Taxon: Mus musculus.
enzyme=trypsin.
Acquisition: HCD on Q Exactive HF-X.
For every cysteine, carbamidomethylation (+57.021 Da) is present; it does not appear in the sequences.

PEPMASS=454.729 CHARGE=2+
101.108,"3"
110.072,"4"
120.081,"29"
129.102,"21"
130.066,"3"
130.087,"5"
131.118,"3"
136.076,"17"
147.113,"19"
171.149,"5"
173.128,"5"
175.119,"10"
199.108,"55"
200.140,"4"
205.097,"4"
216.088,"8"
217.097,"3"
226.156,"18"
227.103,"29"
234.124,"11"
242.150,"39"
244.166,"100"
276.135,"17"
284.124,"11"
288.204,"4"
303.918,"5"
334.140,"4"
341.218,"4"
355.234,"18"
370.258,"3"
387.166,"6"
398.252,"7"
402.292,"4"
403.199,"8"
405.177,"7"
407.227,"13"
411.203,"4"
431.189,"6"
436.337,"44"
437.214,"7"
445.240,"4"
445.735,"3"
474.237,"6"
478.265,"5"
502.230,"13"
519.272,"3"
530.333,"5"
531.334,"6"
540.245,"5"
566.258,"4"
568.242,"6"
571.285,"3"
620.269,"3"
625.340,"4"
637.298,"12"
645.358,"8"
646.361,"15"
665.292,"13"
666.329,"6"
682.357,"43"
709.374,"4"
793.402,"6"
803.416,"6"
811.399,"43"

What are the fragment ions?
147.113 y1
244.166 y2
407.227 y3
478.265 y4
625.340 y5
682.357 y6
811.399 y7
227.103 b2
284.124 b3
431.189 b4
502.230 b5
665.292 b6
129.102 y1-H2O
130.087 y1-NH3
226.156 y2-H2O
199.108 a2
403.199 a4
474.237 a5
637.298 a6
205.097 int(GF)
276.135 int(GFA)
334.140 int(EGF)
405.177 int(EGFA)
101.108 Imm-K
120.081 Imm-F
136.076 Imm-Y

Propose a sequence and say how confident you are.
* PEGFAYPK (confident, 99%)

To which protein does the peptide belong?
Sulfide:quinone oxidoreductase, mitochondrial (Sqor, Q9R112), residues 158 to 165.